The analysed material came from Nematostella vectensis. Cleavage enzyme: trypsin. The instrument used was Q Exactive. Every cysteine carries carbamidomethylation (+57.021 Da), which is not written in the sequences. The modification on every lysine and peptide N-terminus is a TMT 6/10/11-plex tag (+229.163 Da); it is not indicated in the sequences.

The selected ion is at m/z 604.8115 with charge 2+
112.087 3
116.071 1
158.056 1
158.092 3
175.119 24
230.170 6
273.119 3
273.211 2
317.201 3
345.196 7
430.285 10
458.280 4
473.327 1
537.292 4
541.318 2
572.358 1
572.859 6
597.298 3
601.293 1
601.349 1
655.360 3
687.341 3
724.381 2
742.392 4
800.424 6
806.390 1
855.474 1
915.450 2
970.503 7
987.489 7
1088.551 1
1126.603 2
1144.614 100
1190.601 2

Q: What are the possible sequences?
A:
* DIM[+15.9949]NSIDR - 99%

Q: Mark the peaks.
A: y1 175.119 | b1 345.196 | b2 458.280 | b5 806.390 | y1-NH3 158.092 | y2-NH3 273.119 | y6-CH4SO 687.341 | y7-CH4SO 800.424 | b3-CH4SO 541.318 | b4-CH4SO 655.360 | b5-CH4SO 742.392 | b6-CH4SO 855.474 | b7-CH4SO 970.503 | a1 317.201 | a2 430.285 | imm(R-NH3) 112.087 | intact tag 230.170

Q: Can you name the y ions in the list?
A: y1.

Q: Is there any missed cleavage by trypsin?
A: None.

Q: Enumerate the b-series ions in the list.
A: b1, b2 and b5.